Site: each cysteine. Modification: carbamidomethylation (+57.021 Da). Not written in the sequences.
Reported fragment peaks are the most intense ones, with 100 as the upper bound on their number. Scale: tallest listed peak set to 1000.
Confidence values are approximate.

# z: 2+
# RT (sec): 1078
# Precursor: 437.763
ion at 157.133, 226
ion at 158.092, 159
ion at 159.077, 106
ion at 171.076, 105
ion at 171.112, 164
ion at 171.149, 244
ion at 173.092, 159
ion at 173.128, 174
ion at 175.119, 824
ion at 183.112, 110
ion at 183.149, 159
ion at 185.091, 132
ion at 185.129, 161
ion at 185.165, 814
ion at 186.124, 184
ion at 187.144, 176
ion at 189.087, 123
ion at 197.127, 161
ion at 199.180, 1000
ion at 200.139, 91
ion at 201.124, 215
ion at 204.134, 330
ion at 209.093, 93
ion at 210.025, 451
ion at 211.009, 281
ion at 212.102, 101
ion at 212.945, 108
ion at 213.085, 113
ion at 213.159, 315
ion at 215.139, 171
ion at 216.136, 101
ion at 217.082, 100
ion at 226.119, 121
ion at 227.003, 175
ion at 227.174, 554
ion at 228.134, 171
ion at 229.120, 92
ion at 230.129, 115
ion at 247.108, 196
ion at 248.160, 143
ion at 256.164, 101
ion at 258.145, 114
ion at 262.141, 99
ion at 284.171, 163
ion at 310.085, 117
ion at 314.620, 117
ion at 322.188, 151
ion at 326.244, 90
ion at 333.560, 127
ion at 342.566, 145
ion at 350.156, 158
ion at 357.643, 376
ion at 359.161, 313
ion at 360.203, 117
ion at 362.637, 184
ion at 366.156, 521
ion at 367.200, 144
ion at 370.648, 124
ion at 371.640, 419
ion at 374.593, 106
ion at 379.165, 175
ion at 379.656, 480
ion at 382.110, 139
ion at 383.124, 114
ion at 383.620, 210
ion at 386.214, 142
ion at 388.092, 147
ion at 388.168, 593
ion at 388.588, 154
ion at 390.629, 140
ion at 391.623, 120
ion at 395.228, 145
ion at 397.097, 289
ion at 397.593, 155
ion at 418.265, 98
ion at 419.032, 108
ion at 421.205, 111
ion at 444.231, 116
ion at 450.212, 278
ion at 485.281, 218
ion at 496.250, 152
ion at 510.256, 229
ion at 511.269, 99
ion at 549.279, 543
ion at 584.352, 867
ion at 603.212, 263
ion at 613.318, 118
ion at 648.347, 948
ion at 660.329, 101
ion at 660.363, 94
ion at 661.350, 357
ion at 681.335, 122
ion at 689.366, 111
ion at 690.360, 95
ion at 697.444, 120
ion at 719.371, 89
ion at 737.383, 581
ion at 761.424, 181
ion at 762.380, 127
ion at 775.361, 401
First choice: LLVVM(ox)QR
Probability correct: 95%
Modifications: oxidation on M5 | Monoisotopic mass: 873.5106 Da | Cleavages seen: 5 of 6 | Observed mass: 873.511 Da | Order not shown by the fragments: M5-Q6
Peak labels: 158.092: y1-NH3 | 175.119: y1 | 199.180: a2 | 227.174: b2 | 326.244: b3 | 386.214: y3-CH4SO | 450.212: y3 | 485.281: y4-CH4SO | 549.279: y4 | 584.352: y5-CH4SO | 648.347: y5 | 761.424: y6

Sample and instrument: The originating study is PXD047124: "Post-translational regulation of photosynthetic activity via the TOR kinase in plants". The sample analysed here came from Nicotiana benthamiana. Sample conditions: material: leaf; treatment: biotin labelling; time: 30 min; extract: streptavidin enrichment of biotinylated proteins. The protease here was trypsin. Mass spectrometer: Q Exactive. Fragmentation method: HCD.